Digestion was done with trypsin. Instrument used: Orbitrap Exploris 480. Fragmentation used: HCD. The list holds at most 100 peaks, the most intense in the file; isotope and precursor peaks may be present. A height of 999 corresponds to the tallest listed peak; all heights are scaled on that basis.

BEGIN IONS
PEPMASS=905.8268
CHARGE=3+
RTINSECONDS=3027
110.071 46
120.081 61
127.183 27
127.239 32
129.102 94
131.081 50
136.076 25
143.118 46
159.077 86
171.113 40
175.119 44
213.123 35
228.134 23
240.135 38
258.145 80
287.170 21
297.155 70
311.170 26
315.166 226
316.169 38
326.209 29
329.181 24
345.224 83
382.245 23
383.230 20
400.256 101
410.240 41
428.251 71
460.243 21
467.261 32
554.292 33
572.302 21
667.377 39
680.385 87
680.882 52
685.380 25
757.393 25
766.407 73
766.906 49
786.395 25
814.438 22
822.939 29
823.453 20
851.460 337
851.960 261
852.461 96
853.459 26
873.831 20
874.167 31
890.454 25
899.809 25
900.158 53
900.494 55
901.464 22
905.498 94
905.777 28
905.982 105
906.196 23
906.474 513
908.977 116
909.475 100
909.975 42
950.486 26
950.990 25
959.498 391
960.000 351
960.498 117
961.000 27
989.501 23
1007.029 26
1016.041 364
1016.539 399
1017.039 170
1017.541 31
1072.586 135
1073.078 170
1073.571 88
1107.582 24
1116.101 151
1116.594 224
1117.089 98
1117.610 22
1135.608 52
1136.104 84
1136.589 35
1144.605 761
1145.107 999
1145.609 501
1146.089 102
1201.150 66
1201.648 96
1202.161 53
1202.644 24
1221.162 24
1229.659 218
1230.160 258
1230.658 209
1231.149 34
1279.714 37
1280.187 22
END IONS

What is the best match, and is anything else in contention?
SAVGIGSLLTDGIGDTLRVSLTEDAVR
ID confidence: 99%

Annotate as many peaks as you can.
a_2 = 131.081, int. AV-CO = 143.118, b_2 = 159.077, int. AV = 171.113, y_1 = 175.119, int. AVG = 228.134, b_3-H2O = 240.135, b_3 = 258.145, a_4 = 287.170, b_4-H2O = 297.155, b_4 = 315.166, b_4 M+1 = 316.169, y_3 = 345.224, a_5 = 400.256, b_5-H2O = 410.240, b_5 = 428.251, b_6-H2O = 467.261, b_7-H2O = 554.292, b_7 = 572.302, b_8-H2O = 667.377, y_12(2+) = 680.385, y_12(2+) M+1 = 680.882, b_8 = 685.380, y_14-H2O(2+) = 757.393, y_14(2+) = 766.407, y_14(2+) M+1 = 766.906, y_7-NH3 = 786.395, y_15-NH3(2+) = 814.438, y_15(2+) = 822.939, y_16(2+) = 851.460, y_16(2+) M+1 = 851.960, y_16(2+) M+2 = 852.461, y_8 = 890.454, prec-H2O(3+) = 899.809, prec-NH3(3+) = 900.158, prec-NH3(3+) M+1 = 900.494, y_17(2+) = 908.977, y_17(2+) M+1 = 909.475, y_17(2+) M+2 = 909.975, y_18-H2O(2+) = 950.486, y_18-H2O(2+) M+1 = 950.990, y_18(2+) = 959.498, y_18(2+) M+1 = 960.000, y_18(2+) M+2 = 960.498, y_18(2+) M+3 = 961.000, y_19-H2O(2+) = 1007.029, y_19(2+) = 1016.041, y_19(2+) M+1 = 1016.539, y_19(2+) M+2 = 1017.039, y_19(2+) M+3 = 1017.541, y_20(2+) = 1072.586, y_21-NH3(2+) = 1107.582, y_21(2+) = 1116.101, y_21(2+) M+1 = 1116.594, y_21(2+) M+2 = 1117.089, y_22-H2O(2+) = 1135.608, y_22-NH3(2+) = 1136.104, y_22(2+) = 1144.605, y_22(2+) M+1 = 1145.107, y_22(2+) M+2 = 1145.609, y_23(2+) = 1201.150, y_23(2+) M+1 = 1201.648, y_24-NH3(2+) = 1221.162, y_24(2+) = 1229.659, y_24(2+) M+1 = 1230.160, y_24(2+) M+2 = 1230.658, y_24(2+) M+3 = 1231.149

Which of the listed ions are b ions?
b2, b3, b4, b5, b7 and b8.

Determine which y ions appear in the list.
y1, y3, y8, y12, y14, y15, y16, y17, y18, y19, y20, y21, y22, y23 and y24.

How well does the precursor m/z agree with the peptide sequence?
m/z calculated: 905.8223. Resulting error: +5.0 ppm.

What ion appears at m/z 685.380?
m/z 685.380 = b_8; the first 8 residues (SAVGIGSL), charge 1+.